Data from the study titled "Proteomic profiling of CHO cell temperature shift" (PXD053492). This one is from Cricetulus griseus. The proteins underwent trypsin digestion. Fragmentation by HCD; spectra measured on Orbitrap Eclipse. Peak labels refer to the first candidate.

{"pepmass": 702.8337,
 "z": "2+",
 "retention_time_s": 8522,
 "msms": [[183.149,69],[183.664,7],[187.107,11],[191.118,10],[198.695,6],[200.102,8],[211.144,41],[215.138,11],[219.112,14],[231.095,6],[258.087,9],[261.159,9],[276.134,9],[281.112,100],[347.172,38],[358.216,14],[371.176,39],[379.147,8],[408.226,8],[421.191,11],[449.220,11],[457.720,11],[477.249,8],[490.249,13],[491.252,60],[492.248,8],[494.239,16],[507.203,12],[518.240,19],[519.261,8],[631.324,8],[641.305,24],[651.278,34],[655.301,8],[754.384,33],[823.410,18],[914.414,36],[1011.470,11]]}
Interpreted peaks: 281.112 is y2 | 491.252 is y4 | 651.278 is y5 | 219.112 is b2 | 347.172 is b3 | 494.239 is b4 | 641.305 is b5 | 754.384 is b6 | 914.414 is b7 | 1011.470 is b8 | 191.118 is a2 | 183.149 is internal PL-28 | 200.102 is internal AQ | 211.144 is internal PL | 258.087 is internal C(+57.02)P | 261.159 is internal FL | 276.134 is internal QF | 371.176 is internal LC(+57.02)P | 408.226 is internal FFL | 421.191 is internal FLC(+57.02) | 518.240 is internal FLC(+57.02)P
Potential peptides:
* FAQFFLC(+57.02)PLFD (99%)
Chemical formula: C70H93N13O16S; Theoretical neutral mass: 1403.6584 Da; Mass error: -3.9 ppm; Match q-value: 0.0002; Observed mass: 1403.653 Da; Specificity: one end was not made by the enzyme; Residues the ladder does not order: F1-A2, F10-D11